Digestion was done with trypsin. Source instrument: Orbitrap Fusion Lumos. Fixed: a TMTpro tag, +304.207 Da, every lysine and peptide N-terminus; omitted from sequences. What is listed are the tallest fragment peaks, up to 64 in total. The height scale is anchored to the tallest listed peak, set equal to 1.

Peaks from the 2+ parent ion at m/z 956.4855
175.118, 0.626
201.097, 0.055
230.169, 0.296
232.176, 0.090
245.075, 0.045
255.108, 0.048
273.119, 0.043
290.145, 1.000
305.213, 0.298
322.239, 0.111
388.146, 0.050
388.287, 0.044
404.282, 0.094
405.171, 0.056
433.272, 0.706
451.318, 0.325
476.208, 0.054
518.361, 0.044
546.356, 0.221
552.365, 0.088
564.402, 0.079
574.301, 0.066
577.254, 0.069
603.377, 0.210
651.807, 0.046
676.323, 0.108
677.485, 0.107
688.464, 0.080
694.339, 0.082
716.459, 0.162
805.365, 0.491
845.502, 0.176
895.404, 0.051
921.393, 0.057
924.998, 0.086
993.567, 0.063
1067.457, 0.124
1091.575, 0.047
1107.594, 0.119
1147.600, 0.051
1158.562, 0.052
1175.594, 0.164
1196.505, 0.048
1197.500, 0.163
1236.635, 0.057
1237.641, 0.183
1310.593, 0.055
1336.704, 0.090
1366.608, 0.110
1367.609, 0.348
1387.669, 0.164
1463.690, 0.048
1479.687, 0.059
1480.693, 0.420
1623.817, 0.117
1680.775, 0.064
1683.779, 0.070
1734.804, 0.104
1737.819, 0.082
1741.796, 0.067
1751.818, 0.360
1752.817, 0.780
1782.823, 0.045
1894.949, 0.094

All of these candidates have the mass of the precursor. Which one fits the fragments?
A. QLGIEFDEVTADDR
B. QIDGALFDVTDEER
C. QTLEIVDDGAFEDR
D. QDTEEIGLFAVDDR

A, QLGIEFDEVTADDR.

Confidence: 99%
What each peak is: 175.12 y1, 290.15 y2, 405.17 y3, 476.21 y4, 577.25 y5, 676.32 y6, 805.37 y7, 1067.46 y9, 1196.51 y10, 1366.61 y12, 1479.69 y13, 433.27 b1, 546.36 b2, 603.38 b3, 716.46 b4, 845.50 b5, 1107.59 b7, 1236.64 b8, 273.12 y2-NH3, 388.15 y3-NH3, 518.36 a2, 688.46 a4, 245.08 internal DE, 305.21 tag ion